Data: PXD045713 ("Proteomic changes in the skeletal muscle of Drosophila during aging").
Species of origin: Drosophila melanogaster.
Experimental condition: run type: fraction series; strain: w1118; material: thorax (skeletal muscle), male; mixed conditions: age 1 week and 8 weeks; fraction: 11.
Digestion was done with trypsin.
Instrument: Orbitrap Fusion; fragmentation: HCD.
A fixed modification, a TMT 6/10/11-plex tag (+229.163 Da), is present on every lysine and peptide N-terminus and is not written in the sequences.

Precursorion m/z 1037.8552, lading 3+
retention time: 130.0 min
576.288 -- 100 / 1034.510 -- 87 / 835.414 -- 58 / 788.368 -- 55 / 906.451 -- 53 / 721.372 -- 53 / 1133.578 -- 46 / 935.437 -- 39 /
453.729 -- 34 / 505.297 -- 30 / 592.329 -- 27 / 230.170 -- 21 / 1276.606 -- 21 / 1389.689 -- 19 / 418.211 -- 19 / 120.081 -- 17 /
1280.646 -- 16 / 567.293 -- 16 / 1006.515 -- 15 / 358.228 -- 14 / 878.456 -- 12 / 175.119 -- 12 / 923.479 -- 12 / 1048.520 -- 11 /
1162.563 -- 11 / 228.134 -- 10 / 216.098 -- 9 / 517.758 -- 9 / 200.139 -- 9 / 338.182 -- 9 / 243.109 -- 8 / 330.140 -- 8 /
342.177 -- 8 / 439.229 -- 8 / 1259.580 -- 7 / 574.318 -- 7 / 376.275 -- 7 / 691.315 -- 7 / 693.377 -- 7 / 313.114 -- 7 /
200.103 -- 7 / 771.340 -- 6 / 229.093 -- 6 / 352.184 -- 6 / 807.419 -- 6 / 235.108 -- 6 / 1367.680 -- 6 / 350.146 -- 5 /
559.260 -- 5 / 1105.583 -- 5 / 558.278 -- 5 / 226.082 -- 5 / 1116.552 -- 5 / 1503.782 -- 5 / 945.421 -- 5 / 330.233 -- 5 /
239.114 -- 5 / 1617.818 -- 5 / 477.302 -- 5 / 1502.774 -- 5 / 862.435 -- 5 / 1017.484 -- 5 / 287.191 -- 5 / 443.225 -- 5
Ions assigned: [(175.119, "y1+ +R"), (338.182, "y2+ +Y"), (439.229, "y3+ +T"), (576.288, "y4+ +H"), (691.315, "y5+ +D"), (788.368, "y6+ +P"), (935.437, "y7+ +F"), (1048.520, "y8+ +I"), (1162.563, "y9+ +N"), (1276.606, "y10+ +N"), (1389.689, "y11+ +L"), (1502.774, "y12+ +L"), (287.191, "b1+ +G"), (358.228, "b2+ +A"), (505.297, "b3+ +F"), (592.329, "b4+ +S"), (721.372, "b5+ +E"), (835.414, "b6+ +N"), (906.451, "b7+ +A"), (1034.510, "b8+ +Q"), (1133.578, "b9+ +V"), (1280.646, "b10+ +F"), (1367.680, "b11+ +S"), (558.278, "y4-H2O+"), (559.260, "y4-NH3+"), (771.340, "y6-NH3+"), (1259.580, "y10-NH3+"), (574.318, "b4-H2O+"), (1017.484, "b8-NH3+"), (1116.552, "b9-NH3+"), (330.233, "a2+"), (477.302, "a3+"), (693.377, "a5+"), (807.419, "a6+"), (878.456, "a7+"), (1006.515, "a8+"), (1105.583, "a9+"), (200.103, "int(AQ)"), (200.139, "int(QV-CO)"), (216.098, "int(SQ)"), (228.134, "int(QV)"), (229.093, "int(NN)"), (235.108, "int(FS)"), (239.114, "int(HT)"), (243.109, "int(QN)"), (330.140, "int(SQN)"), (342.177, "int(LNN)"), (350.146, "int(PDH)"), (443.225, "int(SQNL)"), (120.081, "imm. F"), (230.170, "cleaved tag"), (1503.782, "y12+ iso1")]
Interpretation: GAFSENAQVFSQNLLNNIFPDHTYR
Reliability: 0.99
Mass error: +0.8 ppm
Explained intensity: 88%
Backbone bonds with an ion: 23 of 24
Protein: Presequence protease, mitochondrial (CG3107, Q9V9E3)
Residues: 232-256
Neutral mass: 3110.544 Da
Order taken from the database: Q12-N13